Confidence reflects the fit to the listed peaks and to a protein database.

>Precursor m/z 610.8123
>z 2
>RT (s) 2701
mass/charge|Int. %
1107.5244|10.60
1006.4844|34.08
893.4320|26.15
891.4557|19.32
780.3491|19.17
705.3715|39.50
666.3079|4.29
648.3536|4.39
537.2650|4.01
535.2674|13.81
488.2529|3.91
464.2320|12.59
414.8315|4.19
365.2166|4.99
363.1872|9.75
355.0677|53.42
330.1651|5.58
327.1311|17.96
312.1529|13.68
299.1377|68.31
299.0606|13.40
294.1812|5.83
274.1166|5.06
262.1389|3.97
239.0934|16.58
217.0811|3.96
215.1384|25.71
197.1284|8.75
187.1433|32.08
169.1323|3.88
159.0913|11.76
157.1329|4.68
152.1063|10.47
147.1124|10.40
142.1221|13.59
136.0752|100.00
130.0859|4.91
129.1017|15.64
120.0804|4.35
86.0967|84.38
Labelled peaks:
  86.0967 immonium L/I
  129.1017 y1-H2O
  130.0859 y1-NH3
  147.1124 y1
  159.0913 immonium W
  187.1433 a2
  197.1284 b2-H2O
  215.1384 b2
  217.0811 internal TD
  262.1389 y2
  312.1529 b3-H2O
  330.1651 b3
  363.1872 y3
  464.2320 y4
  535.2674 y5
  648.3536 y6
  705.3715 y7
  891.4557 y8
  1006.4844 y9
  1107.5244 y10
What it could be:
* LTDWGLATTDK, very high, 99%
Modifications: none | Chemical formula: C54H85N13O19 | Theoretical neutral mass: 1219.6085 Da | Mass error: +1.3 ppm | Bonds covered: 10 of 10 | Source protein: Serine/threonine-protein kinase KSP1 (KSP1, P38691) | Species: Saccharomyces cerevisiae | Precursor neutral mass: 1219.610 Da | Order taken from the database: none

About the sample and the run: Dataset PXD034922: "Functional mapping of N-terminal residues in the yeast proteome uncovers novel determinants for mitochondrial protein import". Species sampled: Saccharomyces cerevisiae. Experimental condition: strain: BY4741; material: cells; genotype: MAK3-protein A tagged; treatment: bait Mak3p (NatC); extract: IgG affinity purification of translating ribosomes (sel-TRAP). Protein digestion was performed with trypsin. Fragmentation was carried out by HCD, with Q Exactive as the instrument.